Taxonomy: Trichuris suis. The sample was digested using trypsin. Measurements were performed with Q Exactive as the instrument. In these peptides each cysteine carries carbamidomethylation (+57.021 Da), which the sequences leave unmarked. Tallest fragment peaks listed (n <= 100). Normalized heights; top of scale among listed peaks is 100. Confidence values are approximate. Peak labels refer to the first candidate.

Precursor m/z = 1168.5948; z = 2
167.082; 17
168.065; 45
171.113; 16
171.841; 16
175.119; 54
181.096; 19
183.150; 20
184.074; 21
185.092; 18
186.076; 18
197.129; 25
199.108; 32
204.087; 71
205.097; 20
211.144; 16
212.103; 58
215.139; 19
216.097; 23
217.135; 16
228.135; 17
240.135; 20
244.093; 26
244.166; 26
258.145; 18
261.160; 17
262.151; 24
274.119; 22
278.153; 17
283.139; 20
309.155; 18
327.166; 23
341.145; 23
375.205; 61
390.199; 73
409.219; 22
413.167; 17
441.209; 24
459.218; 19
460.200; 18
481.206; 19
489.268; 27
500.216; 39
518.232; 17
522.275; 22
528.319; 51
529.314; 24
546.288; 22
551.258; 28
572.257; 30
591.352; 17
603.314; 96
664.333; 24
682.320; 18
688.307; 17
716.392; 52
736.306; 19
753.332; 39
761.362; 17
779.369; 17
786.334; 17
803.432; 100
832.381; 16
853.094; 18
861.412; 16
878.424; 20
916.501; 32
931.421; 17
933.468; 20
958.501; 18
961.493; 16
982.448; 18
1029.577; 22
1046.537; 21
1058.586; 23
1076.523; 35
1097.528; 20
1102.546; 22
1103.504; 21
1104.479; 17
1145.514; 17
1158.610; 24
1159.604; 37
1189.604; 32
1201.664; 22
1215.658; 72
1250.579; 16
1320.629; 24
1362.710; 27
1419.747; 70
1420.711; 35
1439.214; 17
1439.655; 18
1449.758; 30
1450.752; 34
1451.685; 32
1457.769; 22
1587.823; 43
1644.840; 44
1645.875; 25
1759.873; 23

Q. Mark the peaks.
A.
390.199: y(4)
489.268: y(5)
546.288: y(6)
603.314: y(7)
716.392: y(8)
803.432: y(9)
916.501: y(10)
1029.577: y(11)
1215.658: y(13)
1362.710: y(14)
1419.747: y(15)
1587.823: y(17)
1644.840: y(18)
1759.873: y(19)
215.139: b(2)
258.145: y(2)-18
197.129: b(2)-18
1103.504: b(12)-18
1159.604: prec-18(2+)
216.097: int(GGT)
228.135: int(LGG)
244.093: int(GGE)
283.139: int(GPAG)
341.145: int(DGPA)

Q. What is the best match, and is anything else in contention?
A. ITFGGTDGPAGFGQ(+0.98)LLSLGGVGGEK
Certainty: secure

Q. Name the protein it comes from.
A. L-dopachrome isomerase (M513_09137, A0A085LY77), residues 276 to 300; it is shared, with other genes numbering 2.

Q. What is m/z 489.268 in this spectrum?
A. The identity of the m/z 489.268 peak is y(5): the last 5 residues (VGGEK), charge 1+.

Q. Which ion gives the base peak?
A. Identity of m/z 803.432: y(9) - the last 9 residues (SLGGVGGEK), charge 1+.

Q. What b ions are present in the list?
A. b2.